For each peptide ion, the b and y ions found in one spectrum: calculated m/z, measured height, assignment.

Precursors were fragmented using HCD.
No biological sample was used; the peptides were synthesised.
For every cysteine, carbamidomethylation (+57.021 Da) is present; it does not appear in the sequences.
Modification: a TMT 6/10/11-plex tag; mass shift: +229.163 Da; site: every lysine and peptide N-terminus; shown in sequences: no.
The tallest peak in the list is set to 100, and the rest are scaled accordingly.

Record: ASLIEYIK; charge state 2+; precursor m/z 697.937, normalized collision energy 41
m/z 301.207 intensité 48 <b1> / m/z 376.276 intensité 78 <y1> / m/z 388.239 intensité 88 <b2>
m/z 489.360 intensité 36 <y2> / m/z 501.323 intensité 100 <b3> / m/z 614.407 intensité 56 <b4>
m/z 652.423 intensité 40 <y3> / m/z 743.450 intensité 93 <b5> / m/z 781.466 intensité 32 <y4>
m/z 894.550 intensité 15 <y5> / m/z 906.513 intensité 34 <b6> / m/z 1007.634 intensité 5 <y6>
m/z 1019.597 intensité 9 <b7> / m/z 1094.666 intensité 8 <y7>

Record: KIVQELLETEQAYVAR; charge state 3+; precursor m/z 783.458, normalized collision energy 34
m/z 175.119 intensité 12 <y1> / m/z 246.156 intensité 6 <y2> / m/z 294.218 intensité 7 <b1++>
m/z 345.224 intensité 4 <y3> / m/z 350.760 intensité 14 <b2++> / m/z 400.294 intensité 28 <b3++>
m/z 464.323 intensité 27 <b4++> / m/z 508.288 intensité 7 <y4> / m/z 528.845 intensité 94 <b5++>
m/z 579.325 intensité 10 <y5> / m/z 585.387 intensité 100 <b6++> / m/z 587.428 intensité 5 <b1>
m/z 641.929 intensité 54 <b7++> / m/z 700.512 intensité 3 <b2> / m/z 706.450 intensité 48 <b8++>
m/z 707.383 intensité 16 <y6> / m/z 756.974 intensité 18 <b9++> / m/z 799.581 intensité 3 <b3>
m/z 821.495 intensité 11 <b10++> / m/z 836.426 intensité 14 <y7> / m/z 885.524 intensité 13 <b11++>
m/z 921.043 intensité 11 <b12++> / m/z 927.639 intensité 4 <b4> / m/z 937.474 intensité 25 <y8>
m/z 1002.575 intensité 3 <b13++> / m/z 1052.109 intensité 2 <b14++> / m/z 1056.682 intensité 4 <b5>
m/z 1066.516 intensité 25 <y9> / m/z 1087.627 intensité 3 <b15++> / m/z 1169.766 intensité 3 <b6>
m/z 1179.600 intensité 18 <y10> / m/z 1292.684 intensité 6 <y11> / m/z 1411.892 intensité 1 <b8>
m/z 1421.727 intensité 3 <y12>

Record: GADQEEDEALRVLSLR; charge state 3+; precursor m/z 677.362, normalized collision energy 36
m/z 175.119 intensité 48 <y1> / m/z 287.192 intensité 4 <b1> / m/z 288.203 intensité 3 <y2>
m/z 358.229 intensité 7 <b2> / m/z 372.248 intensité 2 <y6++> / m/z 375.235 intensité 9 <y3>
m/z 428.790 intensité 2 <y7++> / m/z 464.309 intensité 32 <y8++> / m/z 473.256 intensité 50 <b3>
m/z 488.319 intensité 13 <y4> / m/z 528.830 intensité 100 <y9++> / m/z 586.343 intensité 20 <y10++>
m/z 587.388 intensité 20 <y5> / m/z 601.314 intensité 21 <b4> / m/z 650.865 intensité 18 <y11++>
m/z 715.386 intensité 3 <y12++> / m/z 722.349 intensité 14 <b11++> / m/z 730.357 intensité 26 <b5>
m/z 771.883 intensité 7 <b12++> / m/z 779.415 intensité 38 <y13++> / m/z 828.426 intensité 13 <b13++>
m/z 836.929 intensité 5 <y14++> / m/z 859.399 intensité 16 <b6> / m/z 871.942 intensité 28 <b14++>
m/z 872.447 intensité 23 <y15++> / m/z 927.610 intensité 1 <y8> / m/z 928.484 intensité 23 <b15++>
m/z 974.426 intensité 51 <b7> / m/z 1056.652 intensité 4 <y9> / m/z 1103.469 intensité 14 <b8>
m/z 1174.506 intensité 9 <b9> / m/z 1287.590 intensité 2 <b10>

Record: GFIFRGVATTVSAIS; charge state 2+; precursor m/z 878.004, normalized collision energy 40
m/z 219.134 intensité 13 <y2> / m/z 287.192 intensité 10 <b1> / m/z 434.260 intensité 14 <b2>
m/z 503.805 intensité 4 <b7++> / m/z 539.324 intensité 6 <b8++> / m/z 547.344 intensité 18 <b3>
m/z 589.848 intensité 14 <b9++> / m/z 640.372 intensité 64 <b10++> / m/z 689.906 intensité 49 <b11++>
m/z 694.413 intensité 11 <b4> / m/z 733.422 intensité 100 <b12++> / m/z 768.940 intensité 23 <b13++>
m/z 825.482 intensité 2 <b14++> / m/z 850.514 intensité 3 <b5> / m/z 1006.604 intensité 2 <b7>
m/z 1061.595 intensité 4 <y11> / m/z 1077.641 intensité 2 <b8> / m/z 1178.688 intensité 2 <b9>
m/z 1208.663 intensité 2 <y12> / m/z 1279.736 intensité 8 <b10> / m/z 1378.804 intensité 2 <b11>
m/z 1465.836 intensité 4 <b12> / m/z 1536.874 intensité 2 <b13>

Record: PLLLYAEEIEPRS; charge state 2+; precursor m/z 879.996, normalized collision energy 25
m/z 327.223 intensité 3 <b1> / m/z 359.204 intensité 100 <y3> / m/z 440.307 intensité 16 <b2>
m/z 488.246 intensité 8 <y4> / m/z 553.391 intensité 27 <b3> / m/z 601.330 intensité 18 <y5>
m/z 666.475 intensité 26 <b4> / m/z 730.373 intensité 13 <y6> / m/z 827.474 intensité 18 <b12++>
m/z 829.539 intensité 18 <b5> / m/z 859.416 intensité 6 <y7> / m/z 900.576 intensité 9 <b6>
m/z 930.453 intensité 12 <y8> / m/z 1029.618 intensité 10 <b7> / m/z 1093.516 intensité 21 <y9>
m/z 1158.661 intensité 14 <b8> / m/z 1206.600 intensité 12 <y10> / m/z 1271.745 intensité 9 <b9>
m/z 1319.684 intensité 7 <y11> / m/z 1400.787 intensité 27 <b10>

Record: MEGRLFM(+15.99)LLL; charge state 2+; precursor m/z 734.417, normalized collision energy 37
m/z 132.102 intensité 19 <y1> / m/z 245.186 intensité 100 <y2> / m/z 358.270 intensité 3 <y3>
m/z 361.211 intensité 70 <b1> / m/z 408.734 intensité 22 <b5++> / m/z 482.268 intensité 59 <b6++>
m/z 490.253 intensité 76 <b2> / m/z 547.275 intensité 59 <b3> / m/z 555.786 intensité 73 <b7++>
m/z 612.328 intensité 78 <b8++> / m/z 668.870 intensité 57 <b9++> / m/z 816.460 intensité 5 <b5>
m/z 963.528 intensité 14 <b6> / m/z 978.581 intensité 8 <y8> / m/z 1107.623 intensité 8 <y9>
m/z 1110.564 intensité 5 <b7> / m/z 1223.648 intensité 5 <b8>